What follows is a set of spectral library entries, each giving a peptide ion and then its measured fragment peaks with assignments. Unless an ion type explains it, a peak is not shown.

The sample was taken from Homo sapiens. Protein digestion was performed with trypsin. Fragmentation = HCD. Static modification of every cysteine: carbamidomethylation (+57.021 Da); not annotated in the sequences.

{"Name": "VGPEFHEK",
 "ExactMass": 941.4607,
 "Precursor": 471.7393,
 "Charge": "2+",
 "mzs": [102.056,110.072,120.081,129.103,130.087,147.113,157.098,258.145,276.159,384.689,393.693,413.214,422.204,560.284,671.316,689.326,786.379,843.401],
 "intensities": [15,19,26,51,18,27,18,11,9,9,100,17,60,29,8,26,28,52],
 "ann": ["imm(E)","imm(H)","imm(F)","a2+","y1-NH3+","y1+","b2+","y2-H2O+","y2+","y6-H2O++","y6++","y3+","y7++","y4+","y5-H2O+","y5+","y6+","y7+"]}
Match confidence: 99%

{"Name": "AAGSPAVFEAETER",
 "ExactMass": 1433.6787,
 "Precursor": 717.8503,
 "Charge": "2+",
 "mzs": [115.087,120.081,141.103,143.082,145.062,167.082,169.097,175.119,185.092,200.104,216.098,242.114,259.139,268.166,269.125,287.136,313.151,384.186,405.211,415.234,437.213,455.224,534.250,536.282,544.281,554.292,574.784,605.291,637.803,708.842,734.333,881.401,980.471,1051.504,1148.559,1292.611],
 "intensities": [16,12,10,30,8,4,32,17,9,20,5,21,12,17,14,19,7,4,9,3,5,6,7,5,4,6,57,23,7,7,29,92,41,23,100,12],
 "ann": ["a2+","imm(F)","int. PA-CO","b2+","int. GS","int. SP-H2O","int. PA","y1+","int. SP","b3+","int. AGS","int. GSP","a4+","int. PAV","b4-H2O+","b4+","int. AGSP","b5+","y3+","int. PAVF","b6-H2O+","b6+","y4+","b7-H2O+","int. PAVFE","b7+","y10++","y5+","y12-H2O++","precursor-H2O++","y6+","y7+","y8+","y9+","y10+","y12+"]}
Match confidence: 99%

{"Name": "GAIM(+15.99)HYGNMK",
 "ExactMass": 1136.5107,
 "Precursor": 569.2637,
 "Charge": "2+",
 "mzs": [101.072,110.072,129.066,129.103,130.087,147.113,214.155,242.150,261.127,325.187,375.173,389.186,416.692,448.693,462.246,498.250,508.752,526.245,537.264,540.752,612.283,749.341,832.379,896.375,927.415],
 "intensities": [11,8,8,26,9,15,7,41,5,4,13,8,28,17,6,9,8,9,100,5,31,36,30,14,6],
 "ann": ["a2+","imm(H)","b2+","y1-H2O+","y1-NH3+","y1+","a3+","b3+","y2-NH3+","b4-CH4SO+","y6++","b4+","y7-CH4SO++","y7++","b5-CH4SO+","a5+","y9-CH4SO++","b5+","precursor-CH4SO++","y9++","y5+","y6+","y7-CH4SO+","y7+","b9-CH4SO+"]}
Match confidence: 98%

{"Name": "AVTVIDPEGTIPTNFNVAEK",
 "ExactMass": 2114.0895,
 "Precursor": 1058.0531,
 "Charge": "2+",
 "mzs": [171.113,173.129,201.123,254.150,272.161,343.235,347.193,353.219,371.229,429.238,484.315,498.255,560.304,599.341,673.334,758.882,1019.516,1290.681,1499.736,1516.764],
 "intensities": [18,11,24,33,49,14,13,67,43,13,12,15,7,11,7,11,100,16,11,79],
 "ann": ["b2+","int. VT-CO","int. VT","b3-H2O+","b3+","a4+","y3+","b4-H2O+","b4+","y4-NH3+","b5+","int. PEGTI","y5+","b6+","int. PTNFNV","y14++","y9+","y12+","y14-NH3+","y14+"]}
Match confidence: 99%